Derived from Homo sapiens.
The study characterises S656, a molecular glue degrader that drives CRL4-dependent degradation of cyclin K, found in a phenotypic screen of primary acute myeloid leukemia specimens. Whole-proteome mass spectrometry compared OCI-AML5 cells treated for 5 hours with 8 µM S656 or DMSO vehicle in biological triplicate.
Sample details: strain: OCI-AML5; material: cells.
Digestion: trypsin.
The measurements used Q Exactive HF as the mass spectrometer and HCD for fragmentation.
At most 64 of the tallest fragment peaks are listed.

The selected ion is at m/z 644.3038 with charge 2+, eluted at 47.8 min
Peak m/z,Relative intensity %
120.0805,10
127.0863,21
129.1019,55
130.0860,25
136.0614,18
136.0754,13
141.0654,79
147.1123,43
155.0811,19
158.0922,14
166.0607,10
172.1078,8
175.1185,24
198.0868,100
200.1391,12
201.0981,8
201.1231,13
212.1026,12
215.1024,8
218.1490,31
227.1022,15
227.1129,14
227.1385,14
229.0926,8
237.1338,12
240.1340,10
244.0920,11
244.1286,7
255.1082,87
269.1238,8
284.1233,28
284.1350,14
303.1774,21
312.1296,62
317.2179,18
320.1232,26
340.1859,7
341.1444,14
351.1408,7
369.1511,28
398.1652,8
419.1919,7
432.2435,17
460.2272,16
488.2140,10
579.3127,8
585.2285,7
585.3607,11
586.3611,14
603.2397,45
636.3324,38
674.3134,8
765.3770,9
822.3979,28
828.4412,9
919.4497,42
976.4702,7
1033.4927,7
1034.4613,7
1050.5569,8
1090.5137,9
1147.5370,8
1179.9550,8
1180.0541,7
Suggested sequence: [Delta:H(2)C(2)]-GGGGGGPGEGFDVAK
Reliability: 0.90
Modifications: an acetaldehyde adduct on the N-terminus
Theoretical neutral mass: 1286.5891 Da
Precursor error: +3.0 ppm
Explained intensity: 79%
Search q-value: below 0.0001
Marked peaks:
120.0805 → imm. F
127.0863 → GP-28 internal
129.1019 → y1-18
130.0860 → y1-17
141.0654 → b2
147.1123 → y1
155.0811 → GP internal
198.0868 → b3
200.1391 → y2-18
201.1231 → y2-17
212.1026 → GGP internal
215.1024 → DV internal
218.1490 → y2
227.1129 → a4
229.0926 → GGGG internal
244.0920 → GEG internal
255.1082 → b4
269.1238 → GGGP internal
284.1233 → PGE internal
284.1350 → a5
312.1296 → b5
317.2179 → y3
320.1232 → GFD internal
341.1444 → GPGE internal
351.1408 → b6-18
369.1511 → b6
419.1919 → GFDV internal
432.2435 → y4
460.2272 → y9^2+
488.2140 → PGEGF internal
579.3127 → y5
603.2397 → PGEGFD internal
636.3324 → y6
765.3770 → y7
822.3979 → y8
919.4497 → y9
976.4702 → y10
1033.4927 → y11
1090.5137 → y12
1147.5370 → y13